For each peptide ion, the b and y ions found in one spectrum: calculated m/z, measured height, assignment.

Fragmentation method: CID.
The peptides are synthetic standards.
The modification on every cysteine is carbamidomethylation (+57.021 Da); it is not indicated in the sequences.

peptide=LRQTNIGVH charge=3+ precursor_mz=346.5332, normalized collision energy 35
156.077 : 0.09 (y1)
199.629 : 0.02 (b3++)
213.129 : 0.09 (y4++)
250.153 : 0.09 (b4++)
255.145 : 0.07 (y2)
270.192 : 0.09 (b2)
307.174 : 0.45 (b5++)
312.167 : 1.00 (y3)
320.674 : 0.05 (y6++)
363.716 : 0.38 (b6++)
384.704 : 0.02 (y7++)
398.251 : 0.05 (b3)
425.251 : 0.41 (y4)
462.754 : 0.07 (y8++)
499.299 : 0.05 (b4)
539.294 : 0.05 (y5)
613.342 : 0.22 (b5)

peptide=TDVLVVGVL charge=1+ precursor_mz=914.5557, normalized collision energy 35
429.234 : 0.02 (b4)
486.329 : 0.02 (y5)
528.303 : 0.11 (b5)
599.413 : 0.02 (y6)
627.371 : 0.16 (b6)
684.393 : 0.28 (b7)
783.461 : 1.00 (b8)

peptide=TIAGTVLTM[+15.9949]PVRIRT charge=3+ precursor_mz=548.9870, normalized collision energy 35
215.139 : 0.26 (b2)
286.176 : 0.06 (b3)
343.198 : 0.01 (b4)
371.240 : 0.04 (y6++)
444.758 : 0.15 (y7++)
495.282 : 0.29 (y8++)
551.824 : 0.01 (y9++)
601.358 : 0.37 (y10++)
651.882 : 0.17 (y11++)
656.398 : 0.03 (b7)
680.392 : 0.31 (y12++)
715.911 : 1.00 (y13++)
757.445 : 0.01 (b8)
763.448 : 0.02 (b14++)
772.453 : 0.01 (y14++)